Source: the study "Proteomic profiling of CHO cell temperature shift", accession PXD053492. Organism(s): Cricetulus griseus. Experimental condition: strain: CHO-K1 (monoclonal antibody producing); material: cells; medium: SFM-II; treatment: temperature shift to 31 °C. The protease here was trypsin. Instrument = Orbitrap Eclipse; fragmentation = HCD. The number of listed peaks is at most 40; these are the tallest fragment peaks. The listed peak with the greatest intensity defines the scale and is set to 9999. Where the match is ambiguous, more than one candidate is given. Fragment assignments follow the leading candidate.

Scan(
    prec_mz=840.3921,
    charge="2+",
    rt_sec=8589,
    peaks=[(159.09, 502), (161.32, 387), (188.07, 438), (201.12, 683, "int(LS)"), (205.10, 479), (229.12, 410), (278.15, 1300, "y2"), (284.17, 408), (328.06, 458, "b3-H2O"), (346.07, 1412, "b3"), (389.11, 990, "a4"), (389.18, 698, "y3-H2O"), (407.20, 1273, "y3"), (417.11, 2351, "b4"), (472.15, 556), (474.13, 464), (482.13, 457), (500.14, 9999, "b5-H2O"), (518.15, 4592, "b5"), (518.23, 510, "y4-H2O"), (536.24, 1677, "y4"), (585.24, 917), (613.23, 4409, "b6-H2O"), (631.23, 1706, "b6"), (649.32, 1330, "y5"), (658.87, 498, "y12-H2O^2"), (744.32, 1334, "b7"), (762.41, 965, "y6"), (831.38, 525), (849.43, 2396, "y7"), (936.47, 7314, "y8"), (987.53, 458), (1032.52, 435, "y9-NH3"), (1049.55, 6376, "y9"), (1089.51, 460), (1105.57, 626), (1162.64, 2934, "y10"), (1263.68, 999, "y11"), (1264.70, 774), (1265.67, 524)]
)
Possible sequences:
1) C[+39.9949]SDATLLSSLLEEMK (likely)